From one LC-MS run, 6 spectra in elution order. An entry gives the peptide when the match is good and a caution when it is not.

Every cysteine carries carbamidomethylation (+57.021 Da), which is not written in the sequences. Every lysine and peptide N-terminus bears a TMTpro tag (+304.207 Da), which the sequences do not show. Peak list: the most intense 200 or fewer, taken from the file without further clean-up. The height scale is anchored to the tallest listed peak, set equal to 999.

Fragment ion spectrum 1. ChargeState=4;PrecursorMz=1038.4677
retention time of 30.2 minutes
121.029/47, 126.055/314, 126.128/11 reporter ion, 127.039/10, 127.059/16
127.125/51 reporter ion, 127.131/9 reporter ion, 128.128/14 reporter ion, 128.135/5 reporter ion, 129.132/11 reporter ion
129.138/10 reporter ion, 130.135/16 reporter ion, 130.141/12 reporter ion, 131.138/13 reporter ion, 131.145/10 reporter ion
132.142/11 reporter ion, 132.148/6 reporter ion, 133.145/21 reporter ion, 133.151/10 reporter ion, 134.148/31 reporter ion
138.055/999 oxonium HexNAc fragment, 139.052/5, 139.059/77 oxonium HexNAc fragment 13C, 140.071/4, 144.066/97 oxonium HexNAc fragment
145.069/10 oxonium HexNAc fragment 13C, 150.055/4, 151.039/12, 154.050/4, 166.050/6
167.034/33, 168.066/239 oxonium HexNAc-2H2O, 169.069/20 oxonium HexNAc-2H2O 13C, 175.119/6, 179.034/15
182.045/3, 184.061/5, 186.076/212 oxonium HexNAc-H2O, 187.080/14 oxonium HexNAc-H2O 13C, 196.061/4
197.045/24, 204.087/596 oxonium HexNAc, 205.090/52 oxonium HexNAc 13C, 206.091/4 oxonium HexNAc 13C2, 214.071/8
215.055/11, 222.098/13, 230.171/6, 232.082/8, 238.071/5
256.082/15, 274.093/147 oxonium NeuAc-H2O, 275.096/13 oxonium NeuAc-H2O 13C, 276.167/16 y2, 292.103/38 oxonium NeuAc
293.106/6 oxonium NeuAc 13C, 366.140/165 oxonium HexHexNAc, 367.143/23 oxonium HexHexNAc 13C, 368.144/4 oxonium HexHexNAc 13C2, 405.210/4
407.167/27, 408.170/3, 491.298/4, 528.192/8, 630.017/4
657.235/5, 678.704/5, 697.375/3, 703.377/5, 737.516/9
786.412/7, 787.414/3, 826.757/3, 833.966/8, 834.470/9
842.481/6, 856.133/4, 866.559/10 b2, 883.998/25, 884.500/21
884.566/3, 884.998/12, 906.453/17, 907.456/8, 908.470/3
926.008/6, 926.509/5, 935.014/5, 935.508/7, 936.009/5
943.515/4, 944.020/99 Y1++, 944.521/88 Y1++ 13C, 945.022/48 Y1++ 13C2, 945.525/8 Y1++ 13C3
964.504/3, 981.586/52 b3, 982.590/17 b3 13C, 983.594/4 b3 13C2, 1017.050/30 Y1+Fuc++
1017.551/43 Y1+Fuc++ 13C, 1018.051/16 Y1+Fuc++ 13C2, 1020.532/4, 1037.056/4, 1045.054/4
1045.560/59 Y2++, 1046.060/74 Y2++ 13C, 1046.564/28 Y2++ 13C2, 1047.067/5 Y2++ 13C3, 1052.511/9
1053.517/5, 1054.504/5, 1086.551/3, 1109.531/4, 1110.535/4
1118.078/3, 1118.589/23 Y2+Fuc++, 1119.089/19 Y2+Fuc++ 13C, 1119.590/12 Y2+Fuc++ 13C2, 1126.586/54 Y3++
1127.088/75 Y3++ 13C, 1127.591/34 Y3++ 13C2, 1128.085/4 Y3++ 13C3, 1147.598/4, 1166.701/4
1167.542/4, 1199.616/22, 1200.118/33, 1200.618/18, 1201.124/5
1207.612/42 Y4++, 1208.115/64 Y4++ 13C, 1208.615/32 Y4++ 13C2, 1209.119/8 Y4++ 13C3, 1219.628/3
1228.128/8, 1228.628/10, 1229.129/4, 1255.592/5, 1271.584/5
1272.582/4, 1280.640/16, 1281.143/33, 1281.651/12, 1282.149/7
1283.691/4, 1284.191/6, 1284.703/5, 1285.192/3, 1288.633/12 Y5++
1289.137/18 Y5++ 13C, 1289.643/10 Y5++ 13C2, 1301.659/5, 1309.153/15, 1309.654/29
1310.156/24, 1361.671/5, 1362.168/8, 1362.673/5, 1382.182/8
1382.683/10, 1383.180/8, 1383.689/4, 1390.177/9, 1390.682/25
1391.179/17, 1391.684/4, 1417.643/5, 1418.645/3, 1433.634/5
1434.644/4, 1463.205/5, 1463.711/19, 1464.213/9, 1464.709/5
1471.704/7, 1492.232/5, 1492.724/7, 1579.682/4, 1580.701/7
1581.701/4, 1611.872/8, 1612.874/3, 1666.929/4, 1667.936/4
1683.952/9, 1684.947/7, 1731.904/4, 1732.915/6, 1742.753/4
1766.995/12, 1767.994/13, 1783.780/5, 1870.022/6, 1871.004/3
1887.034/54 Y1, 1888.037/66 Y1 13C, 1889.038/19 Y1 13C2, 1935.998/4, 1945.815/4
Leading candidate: KEDALN[+2465.8937]ETR with an M+1 precursor - 0.90
Calculated mass: 4148.8385 Da
Explained intensity: 74%
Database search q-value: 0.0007
Order not fixed by the main ion series: K1-E2, A4-E7, T8-R9

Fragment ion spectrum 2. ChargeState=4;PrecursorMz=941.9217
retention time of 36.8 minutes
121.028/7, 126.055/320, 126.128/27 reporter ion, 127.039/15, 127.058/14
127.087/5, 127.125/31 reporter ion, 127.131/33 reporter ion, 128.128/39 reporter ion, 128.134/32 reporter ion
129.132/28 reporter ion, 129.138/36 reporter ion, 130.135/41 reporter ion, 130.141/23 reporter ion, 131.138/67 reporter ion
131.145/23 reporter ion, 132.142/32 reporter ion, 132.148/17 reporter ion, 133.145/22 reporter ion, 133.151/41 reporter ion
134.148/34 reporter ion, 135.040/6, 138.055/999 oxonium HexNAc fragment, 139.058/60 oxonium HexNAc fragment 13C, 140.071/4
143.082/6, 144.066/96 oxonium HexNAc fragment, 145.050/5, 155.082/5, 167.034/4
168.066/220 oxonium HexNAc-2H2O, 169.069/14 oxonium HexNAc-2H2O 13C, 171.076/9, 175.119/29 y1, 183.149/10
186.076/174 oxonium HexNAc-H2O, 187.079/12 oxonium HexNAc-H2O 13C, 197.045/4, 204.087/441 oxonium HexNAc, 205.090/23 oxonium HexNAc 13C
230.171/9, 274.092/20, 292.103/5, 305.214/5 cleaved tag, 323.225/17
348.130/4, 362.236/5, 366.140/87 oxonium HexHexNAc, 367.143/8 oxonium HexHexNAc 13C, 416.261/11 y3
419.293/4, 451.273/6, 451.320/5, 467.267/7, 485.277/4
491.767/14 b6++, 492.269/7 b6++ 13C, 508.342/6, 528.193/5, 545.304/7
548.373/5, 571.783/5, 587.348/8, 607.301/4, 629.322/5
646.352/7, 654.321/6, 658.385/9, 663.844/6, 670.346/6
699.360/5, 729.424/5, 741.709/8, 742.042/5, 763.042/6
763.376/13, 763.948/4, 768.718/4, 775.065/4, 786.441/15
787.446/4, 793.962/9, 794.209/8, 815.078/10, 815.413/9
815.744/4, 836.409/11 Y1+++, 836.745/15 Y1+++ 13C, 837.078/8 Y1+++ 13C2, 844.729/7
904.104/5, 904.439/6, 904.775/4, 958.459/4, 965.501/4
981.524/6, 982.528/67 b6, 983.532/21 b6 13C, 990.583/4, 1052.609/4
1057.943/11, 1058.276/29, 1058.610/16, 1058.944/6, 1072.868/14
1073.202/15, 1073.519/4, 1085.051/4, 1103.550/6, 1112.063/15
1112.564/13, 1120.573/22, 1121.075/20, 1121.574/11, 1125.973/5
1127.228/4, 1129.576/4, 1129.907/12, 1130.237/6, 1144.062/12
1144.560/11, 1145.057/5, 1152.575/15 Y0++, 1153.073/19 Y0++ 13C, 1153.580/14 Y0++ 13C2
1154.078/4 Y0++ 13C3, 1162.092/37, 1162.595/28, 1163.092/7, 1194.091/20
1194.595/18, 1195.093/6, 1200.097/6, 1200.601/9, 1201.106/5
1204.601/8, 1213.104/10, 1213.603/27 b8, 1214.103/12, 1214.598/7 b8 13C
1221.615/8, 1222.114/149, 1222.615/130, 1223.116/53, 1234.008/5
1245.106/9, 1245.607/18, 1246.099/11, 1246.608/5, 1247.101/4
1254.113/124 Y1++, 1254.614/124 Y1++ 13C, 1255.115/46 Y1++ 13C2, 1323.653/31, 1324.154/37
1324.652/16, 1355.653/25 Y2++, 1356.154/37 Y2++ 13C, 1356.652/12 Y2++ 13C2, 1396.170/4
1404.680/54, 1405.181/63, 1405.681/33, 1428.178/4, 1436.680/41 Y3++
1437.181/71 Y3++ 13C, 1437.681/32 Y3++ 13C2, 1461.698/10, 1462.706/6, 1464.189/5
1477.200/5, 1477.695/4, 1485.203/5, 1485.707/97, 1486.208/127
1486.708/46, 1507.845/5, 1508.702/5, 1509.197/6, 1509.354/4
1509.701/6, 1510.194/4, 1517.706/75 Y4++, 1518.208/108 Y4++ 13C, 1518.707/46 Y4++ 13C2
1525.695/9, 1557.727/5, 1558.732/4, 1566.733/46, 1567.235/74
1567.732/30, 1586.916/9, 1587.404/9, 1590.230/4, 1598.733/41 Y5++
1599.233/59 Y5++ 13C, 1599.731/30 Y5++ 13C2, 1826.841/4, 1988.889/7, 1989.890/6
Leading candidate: RGTFTDCALAN[+1460.5288]M[+15.9949]TEQIR - 0.90
Calculated mass: 3763.6611 Da
Mass error: -0.9 ppm
Explained intensity: 62%
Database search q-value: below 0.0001
Order not fixed by the main ion series: R1-D6, C7-A8, L9-E14, Q15-I16

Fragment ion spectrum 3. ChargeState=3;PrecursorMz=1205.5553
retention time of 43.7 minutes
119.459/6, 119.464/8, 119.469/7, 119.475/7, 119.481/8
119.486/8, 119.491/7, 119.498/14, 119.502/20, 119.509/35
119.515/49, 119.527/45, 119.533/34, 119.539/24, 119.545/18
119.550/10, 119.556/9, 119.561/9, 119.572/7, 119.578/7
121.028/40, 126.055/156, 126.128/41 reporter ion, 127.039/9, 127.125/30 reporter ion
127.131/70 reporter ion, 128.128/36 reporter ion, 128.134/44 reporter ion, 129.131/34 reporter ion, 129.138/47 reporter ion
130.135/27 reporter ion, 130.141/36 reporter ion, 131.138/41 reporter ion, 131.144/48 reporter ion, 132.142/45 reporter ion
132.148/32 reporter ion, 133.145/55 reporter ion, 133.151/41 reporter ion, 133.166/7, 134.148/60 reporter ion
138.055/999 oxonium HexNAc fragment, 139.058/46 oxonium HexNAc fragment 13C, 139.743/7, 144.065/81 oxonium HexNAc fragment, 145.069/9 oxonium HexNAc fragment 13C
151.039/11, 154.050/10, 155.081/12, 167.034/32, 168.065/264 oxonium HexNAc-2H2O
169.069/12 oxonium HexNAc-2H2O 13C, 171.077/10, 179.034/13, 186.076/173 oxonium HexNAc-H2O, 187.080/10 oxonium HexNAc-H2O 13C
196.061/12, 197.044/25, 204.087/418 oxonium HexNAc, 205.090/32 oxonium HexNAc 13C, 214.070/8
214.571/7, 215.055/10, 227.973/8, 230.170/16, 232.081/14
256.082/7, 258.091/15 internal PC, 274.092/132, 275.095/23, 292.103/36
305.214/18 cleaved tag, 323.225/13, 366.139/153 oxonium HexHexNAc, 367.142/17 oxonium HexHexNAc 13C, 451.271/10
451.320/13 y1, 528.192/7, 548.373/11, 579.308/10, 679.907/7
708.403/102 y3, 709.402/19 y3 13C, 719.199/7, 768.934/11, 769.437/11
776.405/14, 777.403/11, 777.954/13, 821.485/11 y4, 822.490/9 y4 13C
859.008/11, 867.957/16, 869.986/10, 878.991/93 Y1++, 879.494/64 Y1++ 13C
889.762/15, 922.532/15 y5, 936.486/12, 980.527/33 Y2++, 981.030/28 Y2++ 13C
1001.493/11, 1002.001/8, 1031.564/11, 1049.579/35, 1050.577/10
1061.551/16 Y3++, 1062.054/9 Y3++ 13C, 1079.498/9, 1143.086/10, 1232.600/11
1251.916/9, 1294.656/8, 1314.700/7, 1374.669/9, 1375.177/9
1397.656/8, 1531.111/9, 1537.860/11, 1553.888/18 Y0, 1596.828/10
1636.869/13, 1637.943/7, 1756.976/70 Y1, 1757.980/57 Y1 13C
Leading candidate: GGNVTLPCK with an N-glycan of about 2061 Da, composition not settled - 0.90

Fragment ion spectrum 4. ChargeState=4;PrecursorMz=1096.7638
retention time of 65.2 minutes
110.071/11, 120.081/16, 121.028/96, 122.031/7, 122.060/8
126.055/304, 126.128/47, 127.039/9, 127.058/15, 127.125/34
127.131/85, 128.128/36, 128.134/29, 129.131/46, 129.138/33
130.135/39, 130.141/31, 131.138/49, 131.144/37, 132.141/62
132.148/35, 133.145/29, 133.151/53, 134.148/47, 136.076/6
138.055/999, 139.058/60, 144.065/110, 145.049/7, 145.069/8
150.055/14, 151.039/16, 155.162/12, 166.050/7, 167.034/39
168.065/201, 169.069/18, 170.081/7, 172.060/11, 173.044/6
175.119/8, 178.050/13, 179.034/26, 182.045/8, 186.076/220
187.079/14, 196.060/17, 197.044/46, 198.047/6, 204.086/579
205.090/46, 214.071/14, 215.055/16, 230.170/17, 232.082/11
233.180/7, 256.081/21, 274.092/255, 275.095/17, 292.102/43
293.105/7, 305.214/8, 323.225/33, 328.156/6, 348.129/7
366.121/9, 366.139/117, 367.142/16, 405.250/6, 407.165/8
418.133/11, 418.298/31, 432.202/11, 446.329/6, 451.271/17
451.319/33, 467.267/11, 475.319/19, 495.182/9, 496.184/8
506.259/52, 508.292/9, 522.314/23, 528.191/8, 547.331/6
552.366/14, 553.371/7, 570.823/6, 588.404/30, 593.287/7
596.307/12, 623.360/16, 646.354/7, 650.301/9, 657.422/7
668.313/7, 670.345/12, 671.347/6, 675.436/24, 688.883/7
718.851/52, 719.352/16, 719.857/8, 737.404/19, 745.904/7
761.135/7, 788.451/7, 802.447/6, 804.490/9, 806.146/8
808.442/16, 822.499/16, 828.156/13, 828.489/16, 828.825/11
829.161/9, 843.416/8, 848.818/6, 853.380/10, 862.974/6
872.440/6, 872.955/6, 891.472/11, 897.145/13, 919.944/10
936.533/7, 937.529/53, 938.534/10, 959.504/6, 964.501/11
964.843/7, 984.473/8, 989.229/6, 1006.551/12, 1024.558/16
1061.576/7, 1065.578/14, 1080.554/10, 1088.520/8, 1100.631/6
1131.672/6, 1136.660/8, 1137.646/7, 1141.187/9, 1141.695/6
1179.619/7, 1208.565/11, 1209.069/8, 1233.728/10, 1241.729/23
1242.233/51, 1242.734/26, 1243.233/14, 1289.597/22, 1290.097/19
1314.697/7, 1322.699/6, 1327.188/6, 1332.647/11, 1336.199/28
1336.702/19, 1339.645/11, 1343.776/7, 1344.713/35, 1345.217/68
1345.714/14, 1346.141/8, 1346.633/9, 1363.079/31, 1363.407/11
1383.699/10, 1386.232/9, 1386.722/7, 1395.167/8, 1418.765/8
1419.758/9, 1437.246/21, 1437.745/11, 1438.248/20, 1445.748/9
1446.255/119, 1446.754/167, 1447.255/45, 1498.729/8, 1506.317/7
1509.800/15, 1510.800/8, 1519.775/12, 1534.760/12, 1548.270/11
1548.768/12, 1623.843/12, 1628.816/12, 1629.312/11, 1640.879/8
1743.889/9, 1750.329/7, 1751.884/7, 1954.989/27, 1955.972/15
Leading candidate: no peptide assigned

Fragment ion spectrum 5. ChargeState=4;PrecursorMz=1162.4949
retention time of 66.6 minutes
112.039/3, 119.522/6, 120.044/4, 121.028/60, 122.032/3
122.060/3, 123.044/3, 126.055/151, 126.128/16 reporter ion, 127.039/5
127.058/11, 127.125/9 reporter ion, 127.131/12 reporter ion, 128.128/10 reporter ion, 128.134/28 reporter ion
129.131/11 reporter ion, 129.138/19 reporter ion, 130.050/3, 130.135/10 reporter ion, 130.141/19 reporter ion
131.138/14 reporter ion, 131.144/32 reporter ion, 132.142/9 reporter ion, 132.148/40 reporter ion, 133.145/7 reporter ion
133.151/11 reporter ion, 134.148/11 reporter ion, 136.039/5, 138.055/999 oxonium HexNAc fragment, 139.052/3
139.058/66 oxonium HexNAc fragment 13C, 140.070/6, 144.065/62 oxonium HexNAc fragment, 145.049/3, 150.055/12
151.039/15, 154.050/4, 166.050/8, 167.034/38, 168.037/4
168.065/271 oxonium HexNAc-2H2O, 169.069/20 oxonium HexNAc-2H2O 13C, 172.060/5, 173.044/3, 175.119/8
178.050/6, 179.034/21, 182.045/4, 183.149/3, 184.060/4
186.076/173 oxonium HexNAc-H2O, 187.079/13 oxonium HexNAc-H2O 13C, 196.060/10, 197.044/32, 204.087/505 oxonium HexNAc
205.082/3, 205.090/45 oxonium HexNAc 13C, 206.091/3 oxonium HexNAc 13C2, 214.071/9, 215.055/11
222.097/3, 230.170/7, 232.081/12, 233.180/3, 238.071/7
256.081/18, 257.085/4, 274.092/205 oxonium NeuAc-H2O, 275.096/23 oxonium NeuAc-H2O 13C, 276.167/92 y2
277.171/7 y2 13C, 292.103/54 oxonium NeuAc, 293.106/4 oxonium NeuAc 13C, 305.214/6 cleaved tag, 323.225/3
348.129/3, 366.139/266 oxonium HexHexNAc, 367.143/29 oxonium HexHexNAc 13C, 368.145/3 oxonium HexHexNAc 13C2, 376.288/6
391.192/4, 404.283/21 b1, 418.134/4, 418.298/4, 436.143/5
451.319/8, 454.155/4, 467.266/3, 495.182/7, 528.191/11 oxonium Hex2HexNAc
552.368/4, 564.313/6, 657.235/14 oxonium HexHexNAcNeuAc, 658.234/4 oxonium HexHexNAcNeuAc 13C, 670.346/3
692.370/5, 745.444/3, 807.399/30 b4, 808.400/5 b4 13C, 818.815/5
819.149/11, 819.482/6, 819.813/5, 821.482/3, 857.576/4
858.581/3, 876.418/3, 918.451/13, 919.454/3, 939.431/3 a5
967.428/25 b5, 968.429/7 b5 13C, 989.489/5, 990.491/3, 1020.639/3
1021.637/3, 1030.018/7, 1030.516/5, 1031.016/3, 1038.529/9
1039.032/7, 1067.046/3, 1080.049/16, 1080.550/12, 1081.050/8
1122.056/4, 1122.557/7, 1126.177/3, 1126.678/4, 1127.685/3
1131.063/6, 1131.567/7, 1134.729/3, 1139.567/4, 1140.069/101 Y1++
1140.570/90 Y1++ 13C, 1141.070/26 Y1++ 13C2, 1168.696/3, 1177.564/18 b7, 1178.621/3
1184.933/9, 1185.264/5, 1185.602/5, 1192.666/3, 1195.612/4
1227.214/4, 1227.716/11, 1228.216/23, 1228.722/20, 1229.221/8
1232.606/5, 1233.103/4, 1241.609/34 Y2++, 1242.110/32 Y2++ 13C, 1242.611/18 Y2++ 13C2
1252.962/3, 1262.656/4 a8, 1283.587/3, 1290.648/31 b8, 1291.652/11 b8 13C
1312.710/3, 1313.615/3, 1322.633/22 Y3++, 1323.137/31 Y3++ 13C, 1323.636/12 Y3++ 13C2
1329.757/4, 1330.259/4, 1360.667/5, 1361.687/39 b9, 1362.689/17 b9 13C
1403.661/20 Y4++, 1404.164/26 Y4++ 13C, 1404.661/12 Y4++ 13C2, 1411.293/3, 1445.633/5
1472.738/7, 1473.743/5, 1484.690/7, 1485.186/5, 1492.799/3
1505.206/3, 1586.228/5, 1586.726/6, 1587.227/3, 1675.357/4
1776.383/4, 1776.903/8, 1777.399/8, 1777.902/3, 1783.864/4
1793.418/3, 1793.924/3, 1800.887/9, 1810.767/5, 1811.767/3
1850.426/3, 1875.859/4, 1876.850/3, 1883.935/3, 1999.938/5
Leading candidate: VCQDCPLLAPLN[+2569.9046]DTR with an M+1 precursor - 0.90
Calculated mass: 4644.9511 Da
Explained intensity: 79%
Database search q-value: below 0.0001
Order not fixed by the main ion series: C2-D4, P6-L7, P10-D13, T14-R15

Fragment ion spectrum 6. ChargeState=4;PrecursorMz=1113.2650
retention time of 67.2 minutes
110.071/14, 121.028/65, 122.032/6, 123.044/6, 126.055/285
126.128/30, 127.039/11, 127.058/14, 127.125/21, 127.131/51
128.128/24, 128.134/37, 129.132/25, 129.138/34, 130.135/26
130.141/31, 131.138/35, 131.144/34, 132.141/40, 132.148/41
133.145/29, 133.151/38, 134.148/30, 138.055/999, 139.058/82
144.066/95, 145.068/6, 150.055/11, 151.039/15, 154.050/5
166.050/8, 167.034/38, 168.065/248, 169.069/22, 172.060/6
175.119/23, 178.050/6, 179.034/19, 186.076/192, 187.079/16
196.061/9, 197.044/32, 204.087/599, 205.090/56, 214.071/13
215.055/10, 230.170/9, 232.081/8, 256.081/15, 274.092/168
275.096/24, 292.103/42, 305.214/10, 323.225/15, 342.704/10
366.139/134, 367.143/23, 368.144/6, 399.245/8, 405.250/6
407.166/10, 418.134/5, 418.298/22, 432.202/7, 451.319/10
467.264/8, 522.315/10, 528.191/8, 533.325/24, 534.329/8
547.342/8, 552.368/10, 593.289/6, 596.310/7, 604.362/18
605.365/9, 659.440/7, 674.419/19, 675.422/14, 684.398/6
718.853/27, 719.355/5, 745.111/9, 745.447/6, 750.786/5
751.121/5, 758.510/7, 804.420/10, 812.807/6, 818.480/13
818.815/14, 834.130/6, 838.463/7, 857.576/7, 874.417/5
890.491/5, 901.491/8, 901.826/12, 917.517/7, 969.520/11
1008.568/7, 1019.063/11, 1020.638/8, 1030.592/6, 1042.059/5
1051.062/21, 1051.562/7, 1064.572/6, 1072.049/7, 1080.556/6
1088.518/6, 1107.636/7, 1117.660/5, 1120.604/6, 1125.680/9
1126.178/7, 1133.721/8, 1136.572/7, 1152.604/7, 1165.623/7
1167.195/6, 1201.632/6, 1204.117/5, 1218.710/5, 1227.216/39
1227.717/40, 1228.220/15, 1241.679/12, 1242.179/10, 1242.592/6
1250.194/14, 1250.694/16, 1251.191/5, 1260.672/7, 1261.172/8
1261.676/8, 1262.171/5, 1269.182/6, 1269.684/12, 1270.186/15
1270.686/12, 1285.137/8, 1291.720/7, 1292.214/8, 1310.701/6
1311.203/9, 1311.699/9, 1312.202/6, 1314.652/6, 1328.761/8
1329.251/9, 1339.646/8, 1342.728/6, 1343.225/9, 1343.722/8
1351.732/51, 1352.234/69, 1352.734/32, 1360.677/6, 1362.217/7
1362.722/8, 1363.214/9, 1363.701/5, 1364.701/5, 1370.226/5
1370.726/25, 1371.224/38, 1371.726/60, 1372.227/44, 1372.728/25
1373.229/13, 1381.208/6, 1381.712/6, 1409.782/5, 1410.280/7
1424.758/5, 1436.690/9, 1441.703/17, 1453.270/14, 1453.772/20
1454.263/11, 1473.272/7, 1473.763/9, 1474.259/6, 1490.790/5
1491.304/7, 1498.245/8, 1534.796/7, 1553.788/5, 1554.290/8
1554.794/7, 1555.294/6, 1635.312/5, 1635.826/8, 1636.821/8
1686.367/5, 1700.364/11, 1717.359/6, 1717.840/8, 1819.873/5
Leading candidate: unassigned

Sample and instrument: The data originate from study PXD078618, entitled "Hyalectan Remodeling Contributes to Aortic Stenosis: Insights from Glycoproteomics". Species: Homo sapiens. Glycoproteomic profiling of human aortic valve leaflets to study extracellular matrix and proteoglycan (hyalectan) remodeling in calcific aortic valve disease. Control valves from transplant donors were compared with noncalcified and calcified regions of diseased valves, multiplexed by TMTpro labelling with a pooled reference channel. The sample: material: aortic valve leaflet; extract: guanidine HCl extract, glycopeptide enriched (HILIC-Z); multiplexed groups: control valve, noncalcified and calcified regions of diseased valve, pooled reference. Cleavage enzyme: trypsin. Peptides were fragmented with HCD and the spectra were recorded on Orbitrap Ascend.